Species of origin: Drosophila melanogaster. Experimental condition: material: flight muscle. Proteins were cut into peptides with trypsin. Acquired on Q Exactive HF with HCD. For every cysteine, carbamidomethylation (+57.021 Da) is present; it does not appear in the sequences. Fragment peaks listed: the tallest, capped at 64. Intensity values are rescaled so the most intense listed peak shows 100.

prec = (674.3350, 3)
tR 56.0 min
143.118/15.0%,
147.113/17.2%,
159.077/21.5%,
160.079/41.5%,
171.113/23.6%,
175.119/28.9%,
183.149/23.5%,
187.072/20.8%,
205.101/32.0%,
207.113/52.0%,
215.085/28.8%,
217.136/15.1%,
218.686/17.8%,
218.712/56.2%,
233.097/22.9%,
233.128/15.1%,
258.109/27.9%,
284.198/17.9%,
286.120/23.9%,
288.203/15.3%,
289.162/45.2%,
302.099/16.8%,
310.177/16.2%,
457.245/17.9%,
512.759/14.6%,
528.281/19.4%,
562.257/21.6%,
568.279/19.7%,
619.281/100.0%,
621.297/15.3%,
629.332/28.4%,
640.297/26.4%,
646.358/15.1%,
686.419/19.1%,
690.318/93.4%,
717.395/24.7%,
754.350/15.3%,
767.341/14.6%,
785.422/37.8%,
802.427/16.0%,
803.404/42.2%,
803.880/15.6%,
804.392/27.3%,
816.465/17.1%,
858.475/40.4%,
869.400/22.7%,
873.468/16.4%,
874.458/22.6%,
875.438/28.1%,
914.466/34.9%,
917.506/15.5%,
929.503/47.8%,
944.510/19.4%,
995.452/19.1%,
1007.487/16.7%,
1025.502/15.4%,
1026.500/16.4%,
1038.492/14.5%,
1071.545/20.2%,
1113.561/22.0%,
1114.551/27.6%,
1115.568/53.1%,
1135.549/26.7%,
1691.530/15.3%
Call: VALMVIDFHDICHGTHR
Conf.: 0.90
Calculated monoisotopic mass: 2019.9771 Da | Precursor error: +3.0 ppm | Share of listed intensity explained: 15% | Bonds covered: 9 of 16 | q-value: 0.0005 | Protein's organism: Drosophila melanogaster | Residues whose order the peaks leave open: V1-A2, I6-D7, F8-H9, D10-I11, C12-G14, T15-H16
What each peak is: 143.118: a2, 171.113: b2, 175.119: y1, 207.113: y3(2+), 284.198: b3, 640.297: y10(2+), 754.350: y12(2+), 767.341: y6, 803.880: y13(2+), 869.400: y14(2+), 995.452: y8
Likely co-fragmented peptide: LGSEVVATEQGFIAGGTDNR/3 at m/z 674.34, with 289.162: y2, 562.257: y5, 619.281: y6, 690.318: y7, 803.404: y8, 1007.487: y10, 1135.549: y11